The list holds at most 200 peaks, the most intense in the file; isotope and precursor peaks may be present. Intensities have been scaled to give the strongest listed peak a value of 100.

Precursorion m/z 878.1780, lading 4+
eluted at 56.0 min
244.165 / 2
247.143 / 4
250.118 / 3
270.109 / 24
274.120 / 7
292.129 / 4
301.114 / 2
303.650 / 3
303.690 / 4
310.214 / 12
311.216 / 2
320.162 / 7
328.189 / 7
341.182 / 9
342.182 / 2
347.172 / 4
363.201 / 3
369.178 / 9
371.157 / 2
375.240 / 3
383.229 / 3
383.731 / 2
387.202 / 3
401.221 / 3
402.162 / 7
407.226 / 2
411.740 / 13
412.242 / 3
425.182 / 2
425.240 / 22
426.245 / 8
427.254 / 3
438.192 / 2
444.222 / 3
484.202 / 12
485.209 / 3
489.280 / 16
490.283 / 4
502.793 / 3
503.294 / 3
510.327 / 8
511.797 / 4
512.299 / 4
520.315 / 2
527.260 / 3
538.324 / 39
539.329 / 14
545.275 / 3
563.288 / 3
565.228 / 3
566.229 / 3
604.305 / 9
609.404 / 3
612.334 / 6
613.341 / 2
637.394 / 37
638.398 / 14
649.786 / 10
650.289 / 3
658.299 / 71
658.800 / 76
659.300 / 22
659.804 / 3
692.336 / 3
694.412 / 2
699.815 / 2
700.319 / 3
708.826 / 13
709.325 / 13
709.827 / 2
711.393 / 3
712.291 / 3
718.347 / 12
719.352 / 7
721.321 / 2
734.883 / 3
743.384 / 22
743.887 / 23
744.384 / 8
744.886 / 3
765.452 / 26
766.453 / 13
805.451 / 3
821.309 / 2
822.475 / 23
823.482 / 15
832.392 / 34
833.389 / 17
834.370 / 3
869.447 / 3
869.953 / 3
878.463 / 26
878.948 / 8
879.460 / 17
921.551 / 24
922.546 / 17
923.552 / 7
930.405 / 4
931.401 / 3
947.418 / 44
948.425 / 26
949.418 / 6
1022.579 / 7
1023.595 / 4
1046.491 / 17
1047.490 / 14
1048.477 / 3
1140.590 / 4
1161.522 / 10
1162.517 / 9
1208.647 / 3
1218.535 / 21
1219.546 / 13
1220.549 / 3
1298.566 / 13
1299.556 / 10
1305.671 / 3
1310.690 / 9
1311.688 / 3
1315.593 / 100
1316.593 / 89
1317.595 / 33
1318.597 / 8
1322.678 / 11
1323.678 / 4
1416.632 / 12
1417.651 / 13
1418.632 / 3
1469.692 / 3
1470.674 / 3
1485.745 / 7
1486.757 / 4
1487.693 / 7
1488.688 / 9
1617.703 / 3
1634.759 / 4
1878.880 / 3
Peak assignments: 1315.59 (y12); 1316.59 (y12+i); 658.80 (y12(2+)+i); 658.30 (y12(2+)); 947.42 (y8); 538.32 (b5); 637.39 (b6); 832.39 (y7); 1317.60 (y12+2i); 948.43 (y8+i); 765.45 (b7); 921.55 (b9); 270.11 (internal PGD); 822.48 (b8); 425.24 (b4); 659.30 (y12(2+)+2i); 1218.54 (y11); 1046.49 (y9); 833.39 (y7+i); 489.28 (y4); 823.48 (b8+i); 539.33 (b5+i); 638.40 (b6+i); 1047.49 (y9+i); 709.33 (y13(2+)+i); 1219.55 (y11+i); 708.83 (y13(2+)); 766.45 (b7+i); 1298.57 (y12-17); 310.21 (b3); 1416.63 (y13); 718.35 (y6); 484.20 (internal PGDVD); 1322.68 (b13); 649.79 (y12-17(2+)); 1161.52 (y10); 369.18 (internal PGDV); 1162.52 (y10+i); 1488.69 (y14+i); 604.31 (y5); 510.33 (a5); 426.25 (b4+i); 1318.60 (y12+3i); 1485.75 (b14); 1487.69 (y14); 1022.58 (b10); 719.35 (y6+i); 402.16 (internal TADN); 328.19 (internal IVD); 274.12 (internal FGS-18); 320.16 (internal FAT); 1486.76 (b14+i); 930.41 (y8-17); 1634.76 (y15); 1323.68 (b13+i); 292.13 (internal FGS); 247.14 (internal VF); 490.28 (y4+i); 1470.67 (y14-17); 1617.70 (y15-17); 1208.65 (b12); 375.24 (y3); 650.29 (y12-17(2+)+i); 1220.55 (y11+2i); 700.32 (y13-17(2+)); 1305.67 (b13-17); 485.21 (internal PGDVD+i); 1469.69 (y14-18); 931.40 (y8-17+i); 427.25 (internal VDLV); 659.80 (y12(2+)+3i); 805.45 (b8-17); 520.32 (b5-18); 709.83 (y13(2+)+2i); 699.82 (y13-18(2+)); 425.18 (internal NYF); 371.16 (internal TPGD); 407.23 (b4-18); 311.22 (b3+i); 301.11 (internal ADN)
Possible peptides:
* PIVDLVQGVTADNYFGSVFATPGDVDNNDNSLR | 99%
Mods: none | Error: +2.3 ppm | Matched intensity: 78% | Bond coverage: 24 of 32 | Protein: Porin (JAO13_04185, A0A8I1AM16) | Neutral mass: 3508.683 Da | Peptide ends: one end was not made by the enzyme | Stretches of unproven order: P1-V3, A11-D12, F15-V18, S31-R33

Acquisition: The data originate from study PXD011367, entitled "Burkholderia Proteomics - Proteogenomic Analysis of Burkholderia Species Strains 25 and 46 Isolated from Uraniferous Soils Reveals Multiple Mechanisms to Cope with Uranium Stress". The sample analysed here came from Burkholderia sp. H5.7(2011). Experimental condition: strain: SRS-46; genome: SAMN08567954; material: cells; treatment: untreated (no uranium); dose: 0 µM uranium; time: 1 day; medium: 4 M medium with 0.04% yeast extract. Proteolytic enzyme: trypsin. The mass spectrometer was Q Exactive.